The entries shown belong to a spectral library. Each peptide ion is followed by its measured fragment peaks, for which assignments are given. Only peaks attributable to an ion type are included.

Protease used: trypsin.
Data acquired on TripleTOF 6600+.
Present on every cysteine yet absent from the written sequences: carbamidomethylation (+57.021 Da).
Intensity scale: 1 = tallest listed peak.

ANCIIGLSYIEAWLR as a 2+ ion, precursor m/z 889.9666
274.120 = 0.07 <internal CI>,
346.116 = 0.28 <b3>,
459.207 = 0.28 <b4>,
555.259 = 0.08 <b5-NH3>,
572.291 = 0.07 <b5>,
674.366 = 0.05 <y5>,
742.380 = 0.05 <b7>,
787.450 = 0.07 <y6>,
950.502 = 0.08 <y7>,
1037.554 = 0.42 <y8>,
1150.620 = 0.12 <y9>,
1189.623 = 0.05 <y10-H2O>,
1207.646 = 1.00 <y10>,
1320.718 = 0.77 <y11>
Confidence: 0.99

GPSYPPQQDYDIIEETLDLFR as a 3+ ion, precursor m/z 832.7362
136.076 = 0.11 <Y immonium>,
175.118 = 0.15 <y1>,
259.094 = 0.14 <internal EE>,
377.180 = 0.22 <a4>,
405.172 = 0.15 <b4>,
435.267 = 0.18 <y3>,
502.223 = 0.11 <b5>,
550.297 = 0.47 <y4>,
663.388 = 0.26 <y5>,
727.337 = 0.22 <b7>,
764.424 = 0.30 <y6>,
875.452 = 0.11 <y7-H2O>,
893.477 = 0.54 <y7>,
1022.515 = 1.00 <y8>,
1135.615 = 0.25 <y9>,
1248.522 = 0.76 <b11>,
1361.607 = 0.65 <b12>,
1474.694 = 0.09 <b13>,
2092.021 = 0.15 <y17>
Confidence: 0.99

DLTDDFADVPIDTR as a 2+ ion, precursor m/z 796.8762
175.117 = 0.07 <y1>,
201.126 = 0.09 <a2>,
229.115 = 0.18 <b2>,
276.164 = 0.11 <y2>,
391.189 = 0.09 <y3>,
445.189 = 0.05 <b4>,
504.281 = 0.05 <y4>,
560.220 = 0.20 <b5>,
601.331 = 1.00 <y5>,
700.403 = 0.16 <y6>,
760.325 = 0.09 <b7-H2O>,
815.433 = 0.36 <y7>,
875.331 = 0.05 <b8-H2O>,
886.459 = 0.50 <y8>,
893.347 = 0.18 <b8>,
992.406 = 0.16 <b9>,
1033.528 = 0.33 <y9>,
1148.557 = 0.22 <y10>,
1263.585 = 0.31 <y11>,
1364.649 = 0.13 <y12>
Confidence: 0.99